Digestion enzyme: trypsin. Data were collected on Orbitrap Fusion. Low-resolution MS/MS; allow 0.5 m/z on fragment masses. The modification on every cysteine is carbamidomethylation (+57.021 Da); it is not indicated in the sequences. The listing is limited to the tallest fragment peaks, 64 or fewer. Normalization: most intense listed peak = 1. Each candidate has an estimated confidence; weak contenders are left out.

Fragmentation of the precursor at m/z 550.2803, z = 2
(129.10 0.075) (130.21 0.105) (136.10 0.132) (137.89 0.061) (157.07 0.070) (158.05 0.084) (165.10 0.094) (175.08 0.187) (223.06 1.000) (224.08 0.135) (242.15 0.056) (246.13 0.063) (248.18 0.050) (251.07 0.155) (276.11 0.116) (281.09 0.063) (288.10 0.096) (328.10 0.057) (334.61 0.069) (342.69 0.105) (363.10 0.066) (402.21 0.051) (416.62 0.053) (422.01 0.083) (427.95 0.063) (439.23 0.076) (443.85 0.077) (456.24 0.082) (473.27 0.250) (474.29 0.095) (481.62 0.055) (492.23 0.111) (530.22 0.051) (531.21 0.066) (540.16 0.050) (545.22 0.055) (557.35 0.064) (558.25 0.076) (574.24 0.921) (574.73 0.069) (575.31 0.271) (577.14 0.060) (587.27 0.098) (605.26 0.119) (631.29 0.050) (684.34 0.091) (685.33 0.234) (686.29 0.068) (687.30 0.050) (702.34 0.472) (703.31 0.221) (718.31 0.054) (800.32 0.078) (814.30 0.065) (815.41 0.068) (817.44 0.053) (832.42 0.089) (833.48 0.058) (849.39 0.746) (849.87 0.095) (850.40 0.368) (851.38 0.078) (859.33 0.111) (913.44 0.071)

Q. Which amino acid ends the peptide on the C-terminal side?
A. Arginine (R).

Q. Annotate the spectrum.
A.
y1 +R 175.08
y2 +L 288.10
y4 +GQ 473.27
y5 +T 574.24
y6 +Q 702.34
y7 +F 849.39
b2 +SY 251.07
y1-H2O 157.07
y1-NH3 158.05
y4-NH3 456.24
y5-NH3 557.35
y6-NH3 685.33
y7-NH3 832.42
a2 223.06
b6 or y6-H2O 684.34
imm(Y) 136.10
y4 13C 474.29
y6-NH3 13C 686.29
y6 13C 703.31
y7-NH3 13C 833.48

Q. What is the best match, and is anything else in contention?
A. SYFQTGQLR
Chance of being right: 99%
Close rivals: -

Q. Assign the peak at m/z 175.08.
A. m/z 175.08: y1, the last residue (R), charge 1+.

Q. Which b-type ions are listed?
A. b2.

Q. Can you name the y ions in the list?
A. y1, y2, y4, y5, y6 and y7.